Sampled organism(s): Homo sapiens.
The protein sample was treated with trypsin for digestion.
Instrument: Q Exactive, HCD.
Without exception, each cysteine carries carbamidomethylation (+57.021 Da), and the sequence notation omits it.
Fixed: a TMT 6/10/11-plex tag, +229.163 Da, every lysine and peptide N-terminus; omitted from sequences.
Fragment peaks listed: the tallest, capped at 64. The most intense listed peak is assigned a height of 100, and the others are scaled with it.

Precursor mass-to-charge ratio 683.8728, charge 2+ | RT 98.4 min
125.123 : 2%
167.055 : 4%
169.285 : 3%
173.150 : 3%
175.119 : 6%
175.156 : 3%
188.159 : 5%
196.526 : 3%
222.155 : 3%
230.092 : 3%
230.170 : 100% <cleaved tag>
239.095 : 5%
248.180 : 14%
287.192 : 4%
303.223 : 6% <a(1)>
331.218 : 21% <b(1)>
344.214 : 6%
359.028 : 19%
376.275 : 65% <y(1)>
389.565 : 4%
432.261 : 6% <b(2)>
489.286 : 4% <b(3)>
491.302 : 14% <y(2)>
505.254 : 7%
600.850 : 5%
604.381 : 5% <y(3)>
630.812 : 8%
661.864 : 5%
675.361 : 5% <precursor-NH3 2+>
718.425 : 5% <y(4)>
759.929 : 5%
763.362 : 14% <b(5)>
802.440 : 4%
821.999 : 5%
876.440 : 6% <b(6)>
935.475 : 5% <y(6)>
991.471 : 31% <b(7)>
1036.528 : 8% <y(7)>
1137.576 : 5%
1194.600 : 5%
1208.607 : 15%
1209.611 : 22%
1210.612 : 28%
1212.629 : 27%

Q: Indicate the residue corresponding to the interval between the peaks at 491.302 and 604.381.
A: A residue mass of 113.084, that of leucine or isoleucine (L/I), matches the observed gap of 113.079.

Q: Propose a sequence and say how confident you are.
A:
1. TTGCNLDK (prob. 99%)

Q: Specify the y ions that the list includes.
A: y1, y2, y3, y4, y6 and y7.

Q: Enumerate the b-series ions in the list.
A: b1, b2, b3, b5, b6 and b7.

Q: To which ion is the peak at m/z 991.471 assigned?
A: The ion at m/z 991.471 is b(7), corresponding to the first 7 residues (TTGCNLD), charge 1+.

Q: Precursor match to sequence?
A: The error is -1.3 ppm, given a calculated m/z of 683.8737.